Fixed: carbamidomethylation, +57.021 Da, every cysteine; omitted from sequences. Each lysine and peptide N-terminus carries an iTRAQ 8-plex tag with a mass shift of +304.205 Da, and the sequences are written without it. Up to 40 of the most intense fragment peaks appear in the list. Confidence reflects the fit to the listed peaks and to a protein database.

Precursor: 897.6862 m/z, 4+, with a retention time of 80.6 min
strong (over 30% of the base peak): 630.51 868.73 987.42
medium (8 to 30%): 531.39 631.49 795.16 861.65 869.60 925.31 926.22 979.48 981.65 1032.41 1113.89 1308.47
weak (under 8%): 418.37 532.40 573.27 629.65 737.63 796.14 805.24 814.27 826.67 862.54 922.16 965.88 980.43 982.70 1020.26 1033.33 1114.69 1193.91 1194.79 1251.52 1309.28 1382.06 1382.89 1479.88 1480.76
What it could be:
1) LLVPVM[Oxidation]NDCYTLLFDQDTNM[Oxidation]LHSIQDR, 0.90
Modifications: oxidation on M6 and oxidation on M20
Backbone bonds with an ion: 11 of 26
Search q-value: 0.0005
Precursor neutral mass: 3586.716 Da
Order taken from the database: L1-V3, P4-V5, N7-D8, D15-S23, I24-R27
Fragment annotation: [(531.39, "y4"), (532.40, "y4 13C"), (630.51, "b3"), (631.49, "b3 13C"), (795.16, "y13++"), (826.67, "b5"), (868.73, "y14++"), (925.31, "y15++"), (981.65, "y16++"), (1032.41, "y17++"), (1113.89, "y18++"), (1193.91, "y19++"), (1308.47, "y21++"), (1479.88, "y24++")]

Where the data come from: The sample comes from Rattus rattus. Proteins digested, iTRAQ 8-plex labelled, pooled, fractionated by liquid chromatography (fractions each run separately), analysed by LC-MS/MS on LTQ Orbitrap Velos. enzyme=trypsin. The instrument was LTQ Orbitrap Velos, and the fragmentation method was CID. Fragment masses are of low resolution, good to about 0.5 m/z.